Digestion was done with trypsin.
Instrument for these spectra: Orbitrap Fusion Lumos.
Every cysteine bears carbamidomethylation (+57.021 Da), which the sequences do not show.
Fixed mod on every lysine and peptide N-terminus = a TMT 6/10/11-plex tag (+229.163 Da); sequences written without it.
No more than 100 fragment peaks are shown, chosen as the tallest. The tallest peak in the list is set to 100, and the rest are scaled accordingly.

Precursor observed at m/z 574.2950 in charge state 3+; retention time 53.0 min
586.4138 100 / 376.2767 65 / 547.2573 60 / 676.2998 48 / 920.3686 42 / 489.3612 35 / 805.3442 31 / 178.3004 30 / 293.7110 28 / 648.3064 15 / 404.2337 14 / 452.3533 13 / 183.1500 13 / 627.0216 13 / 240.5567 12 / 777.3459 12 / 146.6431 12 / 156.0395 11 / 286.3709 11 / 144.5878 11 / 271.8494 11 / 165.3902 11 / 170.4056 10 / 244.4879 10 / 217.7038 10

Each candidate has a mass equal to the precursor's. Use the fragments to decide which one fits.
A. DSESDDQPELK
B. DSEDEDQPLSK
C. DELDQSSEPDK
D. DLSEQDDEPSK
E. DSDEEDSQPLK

E (DSDEEDSQPLK). Compare the matched b and y ions: 3 for A, 4 for B, 1 for C, 1 for D and 8 for E.

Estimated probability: 99%
Fragment matches: y3 586.4138; y1 376.2767; b3 547.2573; b4 676.2998; b6 920.3686; y2 489.3612; b5 805.3442; y3++ 293.7110; a4 648.3064; a2 404.2337; a5 777.3459